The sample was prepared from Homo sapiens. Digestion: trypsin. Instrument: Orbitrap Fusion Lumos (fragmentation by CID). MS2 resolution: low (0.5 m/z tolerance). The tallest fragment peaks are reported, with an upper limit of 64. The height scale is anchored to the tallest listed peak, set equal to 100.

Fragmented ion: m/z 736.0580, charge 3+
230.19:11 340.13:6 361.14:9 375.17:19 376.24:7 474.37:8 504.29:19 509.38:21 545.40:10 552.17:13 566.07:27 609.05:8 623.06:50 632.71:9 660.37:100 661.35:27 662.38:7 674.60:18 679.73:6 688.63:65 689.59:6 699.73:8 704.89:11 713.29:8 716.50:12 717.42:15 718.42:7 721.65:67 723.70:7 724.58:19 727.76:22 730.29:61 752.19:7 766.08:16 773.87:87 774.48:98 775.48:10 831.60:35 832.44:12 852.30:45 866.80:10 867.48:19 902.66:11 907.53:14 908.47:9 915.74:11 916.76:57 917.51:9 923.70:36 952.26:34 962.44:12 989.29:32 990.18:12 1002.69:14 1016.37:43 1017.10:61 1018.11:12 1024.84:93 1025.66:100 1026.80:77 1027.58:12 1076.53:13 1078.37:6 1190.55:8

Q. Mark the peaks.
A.
375.17  y3 +AER
504.29  y4 +E
730.29  y6 +PE
962.44  y8 +MT
1076.53  y9 +N
773.87  y11^2 +K(tmt)L
831.60  y12^2 +D
866.80  y13^2 +A
923.70  y14^2 +L
361.14  b1 +(tmt)-M
474.37  b2 +L
545.40  b3 +A
660.37  b4 +D
509.38  b5^2 +K(tmt)
566.07  b6^2 +L
623.06  b7^2 +N
688.63  b8^2 +M
852.30  b11^2 +TPE
916.76  b12^2 +E
952.26  b13^2 +A
1016.37  b14^2 +E
713.29  y6-NH3
907.53  b12-H2O^2
661.35  b4+i

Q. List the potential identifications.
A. (tmt)-MLADK(tmt)LNMTPEEAER
Probability correct: 0.99
Other contenders: none close

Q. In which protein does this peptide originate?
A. Eukaryotic translation initiation factor 3 subunit E (EIF3E, P60228), residues 355 to 369.

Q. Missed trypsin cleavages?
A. 1: after K5.

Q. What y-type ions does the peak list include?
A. y3, y4, y6, y8, y9, y11, y12, y13 and y14.